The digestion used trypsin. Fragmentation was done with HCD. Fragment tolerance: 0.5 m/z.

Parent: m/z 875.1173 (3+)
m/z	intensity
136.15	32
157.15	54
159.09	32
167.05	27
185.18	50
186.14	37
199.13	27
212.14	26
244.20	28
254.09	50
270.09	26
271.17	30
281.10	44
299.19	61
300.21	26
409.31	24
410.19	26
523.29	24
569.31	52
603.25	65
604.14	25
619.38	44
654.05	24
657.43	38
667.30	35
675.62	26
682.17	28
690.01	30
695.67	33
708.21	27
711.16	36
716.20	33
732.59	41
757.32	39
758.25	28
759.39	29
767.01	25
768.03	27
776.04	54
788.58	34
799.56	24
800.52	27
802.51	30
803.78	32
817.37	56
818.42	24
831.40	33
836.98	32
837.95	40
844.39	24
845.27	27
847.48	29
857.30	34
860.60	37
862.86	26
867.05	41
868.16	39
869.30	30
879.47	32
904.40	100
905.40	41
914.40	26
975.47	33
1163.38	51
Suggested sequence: GGPSPGDVEAIK[+57.0215]NAIANASTLAEVER
Estimated probability: 65%
Neutral mass: 2622.330 Da
Matched peaks:
m/z 603.25: y5
m/z 716.20: y6
m/z 817.37: y7
m/z 409.31: y7(2+)
m/z 904.40: y8
m/z 975.47: y9
m/z 879.47: y16(2+)
m/z 914.40: y17(2+)
m/z 1163.38: y22(2+)
m/z 776.04: y22(3+)
m/z 212.14: b3
m/z 299.19: b4
m/z 667.30: b8
m/z 675.62: b14(2+)
m/z 732.59: b15(2+)
m/z 768.03: b16(2+)
m/z 860.60: b18(2+)
m/z 281.10: b4-H2O
m/z 759.39: b16-NH3(2+) or b16-H2O(2+)
m/z 604.14: y5+i
m/z 818.42: y7+i
m/z 905.40: y8+i